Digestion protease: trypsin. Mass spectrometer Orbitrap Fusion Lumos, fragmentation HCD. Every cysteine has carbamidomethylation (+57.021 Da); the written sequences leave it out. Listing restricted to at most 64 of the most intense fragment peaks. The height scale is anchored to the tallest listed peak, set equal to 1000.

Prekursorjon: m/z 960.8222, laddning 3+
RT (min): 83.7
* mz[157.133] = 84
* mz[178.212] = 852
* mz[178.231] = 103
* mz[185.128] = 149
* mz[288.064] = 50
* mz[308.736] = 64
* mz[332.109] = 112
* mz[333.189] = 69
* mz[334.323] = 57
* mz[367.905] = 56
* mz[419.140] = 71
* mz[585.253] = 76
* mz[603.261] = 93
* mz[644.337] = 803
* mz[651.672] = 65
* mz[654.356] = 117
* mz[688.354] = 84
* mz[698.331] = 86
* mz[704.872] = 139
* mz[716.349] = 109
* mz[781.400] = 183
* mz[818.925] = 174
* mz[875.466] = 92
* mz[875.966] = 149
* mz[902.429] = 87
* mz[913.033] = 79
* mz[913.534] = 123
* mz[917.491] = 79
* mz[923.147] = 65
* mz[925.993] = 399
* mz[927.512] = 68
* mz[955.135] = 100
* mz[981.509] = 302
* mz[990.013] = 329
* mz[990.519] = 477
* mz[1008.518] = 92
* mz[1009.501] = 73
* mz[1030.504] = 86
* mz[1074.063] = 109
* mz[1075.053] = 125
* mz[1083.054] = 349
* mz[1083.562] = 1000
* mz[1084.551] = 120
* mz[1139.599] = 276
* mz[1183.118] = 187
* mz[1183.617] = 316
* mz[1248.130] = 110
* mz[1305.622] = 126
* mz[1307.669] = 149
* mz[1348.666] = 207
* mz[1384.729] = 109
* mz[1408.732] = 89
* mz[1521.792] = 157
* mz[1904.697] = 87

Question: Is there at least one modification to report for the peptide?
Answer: Yes, specifically a diglycine remnant of ubiquitin on K16.

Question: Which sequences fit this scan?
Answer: LASDESLWQTLDLTGK[+114.0429]NLHPDVTGR
Est. probability: 99%
Alternatives: none in contention

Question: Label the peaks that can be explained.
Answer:
* 157.133 = a2
* 185.128 = b2
* 332.109 = int SDE
* 333.189 = y3
* 419.140 = int SDES
* 585.253 = b6-H2O
* 603.261 = b6
* 644.337 = y6
* 654.356 = y11 2+
* 688.354 = a7
* 698.331 = b7-H2O
* 704.872 = y12 2+
* 716.349 = b7
* 781.400 = y7
* 818.925 = y14 2+
* 875.466 = y15 2+
* 875.966 = y15 2+ isotope
* 902.429 = b8
* 917.491 = y16-NH3 2+
* 925.993 = y16 2+
* 955.135 = prec-NH3 3+
* 981.509 = y17-NH3 2+
* 990.013 = y17 2+
* 990.519 = y9-H2O
* 1008.518 = y9
* 1030.504 = b9
* 1074.063 = y18-H2O 2+
* 1083.054 = y18 2+
* 1139.599 = y19 2+
* 1183.118 = y20 2+
* 1183.617 = y20 2+ isotope
* 1307.669 = y11
* 1348.666 = y23 2+
* 1408.732 = y12
* 1521.792 = y13